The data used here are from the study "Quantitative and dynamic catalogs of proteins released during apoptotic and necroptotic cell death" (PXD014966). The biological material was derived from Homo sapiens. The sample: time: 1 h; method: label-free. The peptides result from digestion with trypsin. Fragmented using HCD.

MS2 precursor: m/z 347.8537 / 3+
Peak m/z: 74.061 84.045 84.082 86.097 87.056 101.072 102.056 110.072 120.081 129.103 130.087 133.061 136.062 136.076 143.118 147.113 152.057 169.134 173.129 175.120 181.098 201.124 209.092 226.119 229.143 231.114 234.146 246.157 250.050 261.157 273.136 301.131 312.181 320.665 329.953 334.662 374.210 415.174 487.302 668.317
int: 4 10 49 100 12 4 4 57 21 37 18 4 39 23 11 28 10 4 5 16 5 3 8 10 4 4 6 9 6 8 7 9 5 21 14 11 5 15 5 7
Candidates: {"HYGGLT(-18.01)GLNK": "85%"}
Modified residues: dehydration on T6 | Formula: C47H72N14O13 | Calculated monoisotopic mass: 1040.5403 Da | Precursor mass error: -1.0 ppm | Intensity explained: 62% | Cleavages seen: 5 of 9 | Order not shown by the fragments: H1-Y2, L5-G7
Annotated peaks: y1^2 at 74.06, immonium K-17 at 84.08, immonium L/I at 86.10, immonium N at 87.06, immonium H at 110.07, y1-18 at 129.10, y1-17 at 130.09, immonium Y at 136.08, y1 at 147.11, y2 at 261.16, a2 at 273.14, b2 at 301.13, b7^2 at 334.66, b4 at 415.17, b7 at 668.32